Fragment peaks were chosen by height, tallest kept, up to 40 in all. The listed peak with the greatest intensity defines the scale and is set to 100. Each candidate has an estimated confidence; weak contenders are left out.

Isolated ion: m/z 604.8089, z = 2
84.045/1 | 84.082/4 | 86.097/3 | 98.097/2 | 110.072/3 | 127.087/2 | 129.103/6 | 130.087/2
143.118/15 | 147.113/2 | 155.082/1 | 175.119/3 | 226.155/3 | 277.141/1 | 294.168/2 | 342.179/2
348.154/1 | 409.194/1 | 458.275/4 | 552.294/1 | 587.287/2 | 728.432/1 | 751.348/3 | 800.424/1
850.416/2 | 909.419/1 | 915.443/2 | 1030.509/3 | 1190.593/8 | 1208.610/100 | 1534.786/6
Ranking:
1. HRDAAAEVPSR, probability 90%
PTMs: none
Formula: C49H81N19O17
Calculated monoisotopic mass: 1207.6058 Da
Explained intensity: 67%
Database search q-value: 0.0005
From protein: Chromogranin-A (Chga, P26339)
Order not fixed by the main ion series: H1-R2, A4-E7, P9-S10
Peak labels:
84.045/1 Imm-E-H2O | 84.082/4 unassigned | 86.097/3 unassigned | 98.097/2 unassigned | 110.072/3 Imm-H | 127.087/2 unassigned | 129.103/6 unassigned | 130.087/2 unassigned
143.118/15 unassigned | 147.113/2 unassigned | 155.082/1 unassigned | 175.119/3 y1 | 226.155/3 unassigned | 277.141/1 b2-NH3 | 294.168/2 b2 | 342.179/2 y3-NH3
348.154/1 unassigned | 409.194/1 b3 | 458.275/4 y4 | 552.294/1 unassigned | 587.287/2 unassigned | 728.432/1 unassigned | 751.348/3 b7 | 800.424/1 y8
850.416/2 b8 | 909.419/1 unassigned | 915.443/2 y9 | 1030.509/3 unassigned | 1190.593/8 unassigned | 1208.610/100 precursor | 1534.786/6 unassigned

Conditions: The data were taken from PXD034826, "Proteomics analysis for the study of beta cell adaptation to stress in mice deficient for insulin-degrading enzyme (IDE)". The sample originates from Mus musculus. The study asks how deficiency of insulin-degrading enzyme (IDE) affects protein homeostasis and the unfolded protein response in pancreatic beta cells. Islets from three IDE knockout and three wild-type non-obese diabetic (NOD) mice were compared by label-free proteomics, each sample injected three times. Conditions of this sample: strain: NOD; material: pancreatic islets. Enzymatic digestion was performed using trypsin. Analysis was carried out on timsTOF. Multiply charged fragments may be listed at their singly charged m/z, since the data were charge-deconvoluted.